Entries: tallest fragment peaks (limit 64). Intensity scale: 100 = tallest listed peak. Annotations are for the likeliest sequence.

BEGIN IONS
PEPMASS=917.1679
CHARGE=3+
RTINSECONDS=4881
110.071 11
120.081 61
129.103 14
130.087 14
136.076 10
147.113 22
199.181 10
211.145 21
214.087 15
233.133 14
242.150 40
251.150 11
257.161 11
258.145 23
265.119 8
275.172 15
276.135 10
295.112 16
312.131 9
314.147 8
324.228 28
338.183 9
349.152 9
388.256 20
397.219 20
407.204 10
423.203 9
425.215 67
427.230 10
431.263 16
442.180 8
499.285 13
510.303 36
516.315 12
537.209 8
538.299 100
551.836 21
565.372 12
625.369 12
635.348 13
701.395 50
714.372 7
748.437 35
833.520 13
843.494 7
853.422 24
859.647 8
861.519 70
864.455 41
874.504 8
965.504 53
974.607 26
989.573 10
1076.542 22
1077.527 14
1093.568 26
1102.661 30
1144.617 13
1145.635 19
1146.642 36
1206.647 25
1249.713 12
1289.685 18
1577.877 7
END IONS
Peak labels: 147.113 y1, 275.172 y2, 388.256 y3, 516.315 y4, 701.395 y6, 864.455 y7, 965.504 y8, 1093.568 y9, 1206.647 y10, 425.215 b4, 538.299 b5, 635.348 b6, 748.437 b7, 861.519 b8, 431.263 b8++, 974.607 b9, 1102.661 b10, 551.836 b10++, 625.369 b11++, 129.103 y1-H2O, 130.087 y1-NH3, 257.161 y2-H2O, 258.145 y2-NH3, 499.285 y4-NH3, 1076.542 y9-NH3, 1289.685 y11-CH4SO, 407.204 b4-H2O, 397.219 a4, 510.303 a5, 833.520 a8, 211.145 internal IP, 242.150 internal IQ, 251.150 internal HI, 265.119 internal TY, 276.135 internal QF, 295.112 internal FM[+15.9949], 312.131 internal SSH, 314.147 internal GQQ, 324.228 internal IPL, 338.183 internal SHI, 349.152 internal YGQ, 423.203 internal QFF, 427.230 internal GQQL, 442.180 internal FFM[+15.9949], 565.372 internal PLIIQ, 110.071 imm. H, 120.081 imm. F, 136.076 imm. Y
Proposed peptide: ISSHIPLIIQFFM[+15.9949]LQTYGQQLQK, probability 99%
Modifications: oxidation on M13
Molecular formula: C128H201N31O34S
Error: +5.3 ppm
Share of listed intensity explained: 84%
From protein: Interferon-induced GTP-binding protein Mx1 (MX1, P20591)

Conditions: Source species: Homo sapiens. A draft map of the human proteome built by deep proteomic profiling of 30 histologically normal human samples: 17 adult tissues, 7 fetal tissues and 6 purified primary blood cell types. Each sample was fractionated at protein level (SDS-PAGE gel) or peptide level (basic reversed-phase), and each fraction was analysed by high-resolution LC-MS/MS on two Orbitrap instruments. Sample details: clinical group: histologically normal; time: adult; material: B cells; extract: SDS-PAGE gel protein fractionation; method: gel fractionation, LTQ Orbitrap Elite; fraction: 09. The enzyme used for digestion was trypsin. How were the ions fragmented? By HCD.